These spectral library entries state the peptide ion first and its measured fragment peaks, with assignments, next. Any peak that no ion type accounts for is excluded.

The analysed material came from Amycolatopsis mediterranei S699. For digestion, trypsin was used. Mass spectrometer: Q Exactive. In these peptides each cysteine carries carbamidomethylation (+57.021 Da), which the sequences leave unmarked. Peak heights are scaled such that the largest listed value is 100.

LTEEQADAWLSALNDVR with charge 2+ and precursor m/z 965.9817
<pre>
175.12[18%] y_1
187.14[14%] a_2
197.13[19%] b_2-H2O
259.09[11%] EE internal
274.19[56%] y_2
326.17[16%] b_3-H2O
503.26[18%] y_4
616.35[14%] y_5
687.38[18%] y_6
774.41[100%] y_7
887.50[77%] y_8
1073.57[56%] y_9
1074.57[66%] y_9 isotope
1144.60[19%] y_10
1259.62[22%] y_11
1330.65[21%] y_12
1458.74[16%] y_13
</pre>
Certainty: 99%

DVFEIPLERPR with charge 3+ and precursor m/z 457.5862
<pre>
120.08[31%] imm(F)
187.11[100%] a_2
215.10[7%] b_2
249.12[15%] FE-CO internal
272.17[5%] y_2
277.12[41%] FE internal
375.72[4%] y_6-NH3^2
384.23[46%] y_6^2
440.77[36%] y_7^2
496.28[4%] y_8-H2O^2
505.29[21%] y_8^2
578.83[75%] y_9^2
750.43[14%] y_6-NH3
767.45[26%] y_6
</pre>
Certainty: 99%

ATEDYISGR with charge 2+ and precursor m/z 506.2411
<pre>
74.06[18%] imm(T)
84.04[15%] imm(E-H2O)
86.10[100%] imm(L/I)
102.06[35%] imm(E)
136.08[28%] imm(Y)
145.10[58%] a_2
155.08[32%] b_2-H2O
173.09[43%] b_2
175.12[27%] y_1
203.10[14%] TE-CO internal
231.10[14%] TE internal
232.14[16%] y_2
284.12[14%] b_3-H2O
319.17[69%] y_3
346.13[11%] TED internal
432.26[62%] y_4
595.32[75%] y_5
710.35[88%] y_6
821.37[15%] y_7-H2O
839.39[76%] y_7
</pre>
Certainty: 99%

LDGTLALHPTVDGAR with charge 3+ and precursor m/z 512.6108
<pre>
110.07[28%] imm(H)
175.12[7%] y_1
201.12[18%] a_2
229.12[18%] b_2
235.12[4%] HP internal
251.15[6%] LH internal
254.15[7%] GTL-H2O internal
272.16[4%] GTL internal
274.10[6%] DGT internal
303.18[33%] y_3
322.19[7%] ALH internal
343.20[7%] GTLA internal
358.19[8%] y_7^2
369.18[7%] b_4-H2O
387.19[4%] b_4
417.71[7%] y_8-H2O^2
418.20[6%] y_4
426.72[16%] y_8^2
517.27[5%] y_5
518.78[8%] y_10^2
575.32[10%] y_11^2
618.32[7%] y_6
654.35[13%] y_13^2
702.86[5%] y_14-H2O^2
711.87[20%] y_14^2
715.37[100%] y_7
852.43[32%] y_8
965.51[12%] y_9
1036.55[8%] y_10
</pre>
Certainty: 99%

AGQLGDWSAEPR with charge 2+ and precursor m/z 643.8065
<pre>
101.07[70%] a_2
129.07[31%] b_2
159.09[9%] imm(W)
175.12[20%] y_1
186.09[19%] GQ internal
255.14[10%] y_2-NH3
257.12[79%] b_3
272.17[67%] y_2
370.21[8%] b_4
472.25[11%] y_4
559.28[35%] y_5
570.78[10%] y_10-H2O^2
745.36[52%] y_6
860.39[24%] y_7
917.41[100%] y_8
1030.49[41%] y_9
</pre>
Certainty: 90%